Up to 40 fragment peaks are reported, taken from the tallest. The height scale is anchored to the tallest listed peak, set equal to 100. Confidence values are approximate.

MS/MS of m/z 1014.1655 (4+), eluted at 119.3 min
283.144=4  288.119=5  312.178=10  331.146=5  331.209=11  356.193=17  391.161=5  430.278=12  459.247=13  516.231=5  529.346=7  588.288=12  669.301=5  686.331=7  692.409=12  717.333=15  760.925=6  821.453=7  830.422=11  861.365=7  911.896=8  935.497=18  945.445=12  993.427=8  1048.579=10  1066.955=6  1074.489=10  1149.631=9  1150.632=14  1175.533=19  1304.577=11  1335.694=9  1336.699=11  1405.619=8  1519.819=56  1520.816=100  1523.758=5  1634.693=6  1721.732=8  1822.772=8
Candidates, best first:
1. NQLC[Carbamidomethyl]GLC[Carbamidomethyl]GNNDDESTNEFYTSDNTETEDIEEFHR (very high)
Cleavages seen: 18 of 33
Species: Caenorhabditis elegans
Order not fixed by the main ion series: N1-L3, G5-L6, C7-E17, D22-N23, H33-R34
Matched peaks:
1175.533  y9
356.193  b3
717.333  y5
459.247  y3
588.288  y4
945.445  y7
1304.577  y10
830.422  y6
312.178  y2
1074.489  y8
993.427  y16 2+
911.896  y15 2+
1822.772  y15
1405.619  y11
1721.732  y14
686.331  b6
861.365  y14 2+
1066.955  y17 2+
1634.693  y13
669.301  b6-NH3
516.231  b4
331.146  internal-LC[Carbamidomethyl]G
391.161  internal-NEF

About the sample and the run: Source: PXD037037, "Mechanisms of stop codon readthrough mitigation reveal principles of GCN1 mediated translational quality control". Organisms in this study: Caenorhabditis elegans and Homo sapiens. enzyme=trypsin. Note that the data were acquired on Q Exactive HF with HCD fragmentation.